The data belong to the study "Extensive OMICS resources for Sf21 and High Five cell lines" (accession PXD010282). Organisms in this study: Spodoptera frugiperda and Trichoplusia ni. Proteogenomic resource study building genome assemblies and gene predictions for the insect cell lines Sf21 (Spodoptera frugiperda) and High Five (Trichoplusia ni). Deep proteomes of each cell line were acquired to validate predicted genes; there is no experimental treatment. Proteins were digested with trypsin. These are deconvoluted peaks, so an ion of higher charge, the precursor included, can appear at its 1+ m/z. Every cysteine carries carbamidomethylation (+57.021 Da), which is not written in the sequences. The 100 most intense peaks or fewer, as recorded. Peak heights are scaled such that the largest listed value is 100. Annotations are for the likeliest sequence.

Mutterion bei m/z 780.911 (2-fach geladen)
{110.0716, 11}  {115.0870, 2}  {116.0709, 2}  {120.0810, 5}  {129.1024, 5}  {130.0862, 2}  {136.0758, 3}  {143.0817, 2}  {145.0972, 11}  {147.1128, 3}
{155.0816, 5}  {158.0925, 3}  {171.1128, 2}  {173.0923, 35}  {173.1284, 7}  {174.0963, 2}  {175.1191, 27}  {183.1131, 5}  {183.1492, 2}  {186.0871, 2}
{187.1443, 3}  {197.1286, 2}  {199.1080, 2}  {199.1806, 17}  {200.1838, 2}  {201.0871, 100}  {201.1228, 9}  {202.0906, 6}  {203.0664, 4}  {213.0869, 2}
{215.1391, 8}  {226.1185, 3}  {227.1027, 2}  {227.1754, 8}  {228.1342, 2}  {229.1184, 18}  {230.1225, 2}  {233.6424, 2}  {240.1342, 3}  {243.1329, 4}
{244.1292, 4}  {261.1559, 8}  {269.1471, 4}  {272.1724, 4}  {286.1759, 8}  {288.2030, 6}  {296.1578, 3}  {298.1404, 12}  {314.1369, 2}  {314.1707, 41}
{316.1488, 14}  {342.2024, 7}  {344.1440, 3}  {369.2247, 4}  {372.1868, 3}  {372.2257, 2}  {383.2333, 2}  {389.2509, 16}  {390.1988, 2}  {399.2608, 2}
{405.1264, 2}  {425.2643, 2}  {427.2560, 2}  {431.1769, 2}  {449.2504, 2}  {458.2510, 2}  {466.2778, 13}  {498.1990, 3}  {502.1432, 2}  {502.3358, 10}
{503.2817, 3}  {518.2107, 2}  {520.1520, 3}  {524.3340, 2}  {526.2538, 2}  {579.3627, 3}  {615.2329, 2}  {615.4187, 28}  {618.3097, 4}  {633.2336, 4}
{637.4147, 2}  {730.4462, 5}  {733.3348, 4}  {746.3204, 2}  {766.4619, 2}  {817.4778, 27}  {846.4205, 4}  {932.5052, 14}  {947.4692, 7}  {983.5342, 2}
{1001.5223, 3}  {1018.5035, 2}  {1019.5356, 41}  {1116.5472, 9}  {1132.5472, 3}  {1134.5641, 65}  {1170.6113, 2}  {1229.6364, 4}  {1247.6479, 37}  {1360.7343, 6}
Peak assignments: 175.12 (y1 +R), 288.20 (y2 +I), 389.25 (y3 +T), 502.34 (y4 +I), 615.42 (y5 +I), 730.45 (y6 +D), 817.48 (y7 +S), 932.51 (y8 +D), 1019.54 (y9 +S), 1134.56 (y10 +D), 1247.65 (y11 +L), 1360.73 (y12 +I), 201.09 (b2 +AE), 314.17 (b3 +I), 427.26 (b4 +L), 158.09 (y1-NH3), 372.23 (y3-NH3), 1001.52 (y9-H2O), 1116.55 (y10-H2O), 1229.64 (y11-H2O), 296.16 (b3-H2O), 173.09 (a2), 286.18 (a3), 399.26 (a4), 187.14 (IT-CO internal), 197.13 (IT-H2O internal), 199.18 (IL-CO internal), 201.12 (LD-CO internal), 203.07 (DS internal), 215.14 (IT internal), 227.18 (IL internal), 229.12 (LD internal), 243.13 (EI internal), 298.14 (LDS-H2O internal), 316.15 (LDS internal), 342.20 (ILD internal), 405.13 (DSDS internal), 431.18 (LDSD internal), 174.10 (a2 iso1), 200.18 (IL-CO internal iso1), 202.09 (b2 iso1), 230.12 (LD internal iso1)
Peptide: AEILDSDSDIITIR
Probability correct: 0.99
Molecular formula: C66H113N17O26; Explained intensity: 76%; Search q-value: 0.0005; Measured neutral mass: 1559.807 Da; Order taken from the database: A1-E2